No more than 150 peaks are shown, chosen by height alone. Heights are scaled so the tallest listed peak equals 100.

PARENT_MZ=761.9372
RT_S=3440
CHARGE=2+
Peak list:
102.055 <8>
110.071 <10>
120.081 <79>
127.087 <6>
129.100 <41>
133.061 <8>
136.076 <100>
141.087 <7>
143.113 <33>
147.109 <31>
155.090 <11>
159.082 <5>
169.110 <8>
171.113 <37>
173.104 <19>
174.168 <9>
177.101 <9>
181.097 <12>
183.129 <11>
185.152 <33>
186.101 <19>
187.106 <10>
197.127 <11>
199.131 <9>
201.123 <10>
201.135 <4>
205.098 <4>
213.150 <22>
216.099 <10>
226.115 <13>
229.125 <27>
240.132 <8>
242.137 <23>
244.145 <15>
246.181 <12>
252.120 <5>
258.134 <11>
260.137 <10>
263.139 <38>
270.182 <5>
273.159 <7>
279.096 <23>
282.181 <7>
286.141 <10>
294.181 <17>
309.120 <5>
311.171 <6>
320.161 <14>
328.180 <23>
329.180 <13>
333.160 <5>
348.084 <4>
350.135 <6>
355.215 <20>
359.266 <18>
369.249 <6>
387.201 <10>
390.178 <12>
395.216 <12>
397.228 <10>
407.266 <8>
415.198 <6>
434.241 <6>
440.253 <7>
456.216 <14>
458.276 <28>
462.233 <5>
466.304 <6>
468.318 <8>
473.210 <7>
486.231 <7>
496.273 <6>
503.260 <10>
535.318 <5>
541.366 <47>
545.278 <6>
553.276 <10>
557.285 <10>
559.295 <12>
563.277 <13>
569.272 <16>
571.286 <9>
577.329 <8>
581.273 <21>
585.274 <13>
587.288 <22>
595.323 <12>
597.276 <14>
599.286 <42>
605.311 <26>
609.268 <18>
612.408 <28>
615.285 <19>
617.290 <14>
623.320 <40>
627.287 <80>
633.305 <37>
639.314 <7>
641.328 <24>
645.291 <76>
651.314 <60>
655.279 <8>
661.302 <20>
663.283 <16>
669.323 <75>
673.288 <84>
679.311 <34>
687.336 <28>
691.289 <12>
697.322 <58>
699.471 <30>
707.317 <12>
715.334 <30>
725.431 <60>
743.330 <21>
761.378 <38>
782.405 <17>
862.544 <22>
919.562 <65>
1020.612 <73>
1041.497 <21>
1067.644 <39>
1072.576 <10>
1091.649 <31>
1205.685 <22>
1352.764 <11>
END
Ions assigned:
  246.181 y(2)
  359.266 y(3)
  699.471 y(7)
  862.544 y(8)
  919.562 y(9)
  1020.612 y(10)
  1091.649 y(11)
  1205.685 y(12)
  1352.764 y(13)
  171.113 b(2)
  503.260 b(5)
  415.198 b(4)-NH3
  486.231 b(5)-NH3
  587.288 b(6)-NH3
  270.182 int(GLV)
  390.178 int(GFNA)
  120.081 imm F
  136.076 imm Y
Best candidate: IGFNATGYAGLVLVK
ID confidence: 0.99
Modified residues: none | Formula: C72H115N17O19 | Monoisotopic mass: 1521.8555 Da | Mass error: +2.8 ppm | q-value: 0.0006 | Neutral mass: 1521.860 Da

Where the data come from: Proteolytic enzyme: trypsin.